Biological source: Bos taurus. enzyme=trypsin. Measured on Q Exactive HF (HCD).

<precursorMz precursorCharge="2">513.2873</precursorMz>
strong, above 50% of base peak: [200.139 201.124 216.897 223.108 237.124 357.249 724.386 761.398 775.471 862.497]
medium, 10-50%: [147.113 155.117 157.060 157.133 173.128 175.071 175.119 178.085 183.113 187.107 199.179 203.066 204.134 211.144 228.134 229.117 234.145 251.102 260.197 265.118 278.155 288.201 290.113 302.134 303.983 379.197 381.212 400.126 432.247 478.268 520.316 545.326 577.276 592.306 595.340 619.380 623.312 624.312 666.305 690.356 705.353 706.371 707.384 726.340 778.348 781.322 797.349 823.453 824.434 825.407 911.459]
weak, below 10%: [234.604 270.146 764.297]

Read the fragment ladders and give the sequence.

Precursor neutral mass is 1024.560 Da (m/z 513.2873, charge state 2+).

y ladder, read from the C-terminal end, beginning with water plus a proton (19.018):
y1 147.113: +128.095 = K
y2 260.197: +113.084 = L/I
y3 357.249: +97.052 = P
y4 520.316: +163.067 = Y
y5 619.380: +99.064 = V
y? 775.471: +156.091 = perhaps R, or G + V (order unknown)
y? 862.497: +87.026 = S
Last y ion to whole peptide (MH+): 163.07 = Y

From these steps alone: YS<gap 156.091>VYPLK. Mass does not tell L from I, so L stands for either.

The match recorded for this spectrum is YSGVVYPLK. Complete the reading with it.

The gap of 156.091 is GV, calculated 156.090.
The whole peptide comes to 1024.559 Da, against 1024.560 measured.

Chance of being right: 0.99
Explained peaks: y1 (147.113) | y2 (260.197) | y3 (357.249) | y4 (520.316) | y5 (619.380) | y7 (775.471) | y8 (862.497) | b2 (251.102) | b3-H2O (290.113) | a2 (223.108)